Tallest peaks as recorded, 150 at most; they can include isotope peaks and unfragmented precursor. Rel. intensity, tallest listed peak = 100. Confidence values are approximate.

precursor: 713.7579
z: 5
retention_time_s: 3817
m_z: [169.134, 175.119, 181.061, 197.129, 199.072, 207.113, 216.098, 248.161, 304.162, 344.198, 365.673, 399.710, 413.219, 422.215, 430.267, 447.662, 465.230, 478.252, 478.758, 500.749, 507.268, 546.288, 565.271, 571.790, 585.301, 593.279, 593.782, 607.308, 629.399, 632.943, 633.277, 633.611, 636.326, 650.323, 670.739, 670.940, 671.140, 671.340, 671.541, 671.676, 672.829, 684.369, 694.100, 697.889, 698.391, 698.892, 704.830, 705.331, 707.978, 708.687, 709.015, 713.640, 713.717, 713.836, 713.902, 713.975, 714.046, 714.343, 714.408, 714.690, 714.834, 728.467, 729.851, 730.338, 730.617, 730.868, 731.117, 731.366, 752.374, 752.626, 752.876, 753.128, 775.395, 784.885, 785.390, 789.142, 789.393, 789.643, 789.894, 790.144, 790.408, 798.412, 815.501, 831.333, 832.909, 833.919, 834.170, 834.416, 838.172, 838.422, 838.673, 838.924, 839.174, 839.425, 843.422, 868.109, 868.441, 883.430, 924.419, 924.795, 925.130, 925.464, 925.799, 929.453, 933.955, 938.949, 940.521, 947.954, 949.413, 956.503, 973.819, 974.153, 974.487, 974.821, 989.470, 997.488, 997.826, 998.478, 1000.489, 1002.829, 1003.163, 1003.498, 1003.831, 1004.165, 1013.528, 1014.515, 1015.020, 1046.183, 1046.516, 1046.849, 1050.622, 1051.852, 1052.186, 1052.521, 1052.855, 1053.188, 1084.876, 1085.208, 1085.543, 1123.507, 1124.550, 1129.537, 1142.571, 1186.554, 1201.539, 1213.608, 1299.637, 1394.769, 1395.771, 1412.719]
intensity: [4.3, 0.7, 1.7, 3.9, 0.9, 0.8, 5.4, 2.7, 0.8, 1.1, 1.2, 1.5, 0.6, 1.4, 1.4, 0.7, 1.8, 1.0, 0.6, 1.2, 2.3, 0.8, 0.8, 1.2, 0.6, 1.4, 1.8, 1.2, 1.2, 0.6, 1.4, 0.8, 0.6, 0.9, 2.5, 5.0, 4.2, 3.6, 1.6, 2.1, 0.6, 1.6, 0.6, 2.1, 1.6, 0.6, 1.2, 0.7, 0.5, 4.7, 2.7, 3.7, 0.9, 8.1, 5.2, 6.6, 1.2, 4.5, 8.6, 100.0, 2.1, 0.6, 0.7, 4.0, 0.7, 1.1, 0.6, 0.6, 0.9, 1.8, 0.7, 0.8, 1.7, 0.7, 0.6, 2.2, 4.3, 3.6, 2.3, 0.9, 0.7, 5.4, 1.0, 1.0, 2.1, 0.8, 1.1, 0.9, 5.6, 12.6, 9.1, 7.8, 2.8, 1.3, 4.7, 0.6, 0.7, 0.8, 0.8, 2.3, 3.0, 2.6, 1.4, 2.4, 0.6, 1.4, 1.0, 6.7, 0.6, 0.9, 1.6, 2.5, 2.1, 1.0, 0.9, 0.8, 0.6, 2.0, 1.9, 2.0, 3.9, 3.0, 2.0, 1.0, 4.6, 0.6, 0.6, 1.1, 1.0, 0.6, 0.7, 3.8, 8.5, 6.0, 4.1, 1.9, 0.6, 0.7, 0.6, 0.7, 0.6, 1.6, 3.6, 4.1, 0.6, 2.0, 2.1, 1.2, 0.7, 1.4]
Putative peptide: SQPVFSFGNSEQTKDESSSKPTFSFSVAKPSVK - strong, 90%
Modifications: none
Formula: C158H242N40O54
Precursor mass error: +3.1 ppm
Intensity explained: 20%
Bonds covered: 12 of 32
Neutral mass: 3563.753 Da
Peak assignments: 199.072 = b(2)-NH3, 216.098 = b(2), 430.267 = y(4), 629.399 = y(6), 670.739 = y(31) 5+, 670.940 = y(31) 5+ M+1, 671.140 = y(31) 5+ M+2, 671.340 = y(31) 5+ M+3, 697.889 = y(13) 2+, 698.391 = y(13) 2+ M+1, 698.892 = y(13) 2+ M+2, 728.467 = y(7), 815.501 = y(8), 924.795 = y(26) 3+, 925.130 = y(26) 3+ M+1, 925.464 = y(26) 3+ M+2, 925.799 = y(26) 3+ M+3, 973.819 = y(27) 3+, 974.153 = y(27) 3+ M+1, 974.487 = y(27) 3+ M+2, 974.821 = y(27) 3+ M+3, 1002.829 = y(28) 3+, 1003.163 = y(28) 3+ M+1, 1003.498 = y(28) 3+ M+2, 1003.831 = y(28) 3+ M+3, 1014.515 = y(19) 2+, 1015.020 = y(19) 2+ M+1, 1051.852 = y(29) 3+, 1052.186 = y(29) 3+ M+1, 1052.521 = y(29) 3+ M+2, 1052.855 = y(29) 3+ M+3, 1084.876 = y(30) 3+, 1085.208 = y(30) 3+ M+1, 1085.543 = y(30) 3+ M+2, 1394.769 = y(13), 1395.771 = y(13) M+1
Apparently also in the isolation window: ERVEAVNMAEGIIHDTETK (3+), giving 248.161 = y(2), 478.252 = y(4), 585.301 = b(5), 593.279 = y(5), 684.369 = b(6), 730.338 = y(6), 798.412 = b(7), 843.422 = y(7), 929.453 = b(8), 956.503 = y(8), 1000.489 = b(9), 1013.528 = y(9), 1129.537 = b(10), 1142.571 = y(10), 1186.554 = b(11), 1213.608 = y(11), 1299.637 = b(12), 1412.719 = b(13)

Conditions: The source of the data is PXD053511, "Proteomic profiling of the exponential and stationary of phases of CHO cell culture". Derived from Cricetulus griseus. Recorded for this sample: strain: CHO-K1GS (non-antibody producing); material: cell pellet; medium: CD FortiCHO with 4 mM L-glutamine; treatment: cycloheximide before harvest; dose: 100 µg/ml for 5 min; time: 96 h (exponential phase). Protease: trypsin. Mass spectrometer: Orbitrap Eclipse. Fragmentation method: HCD.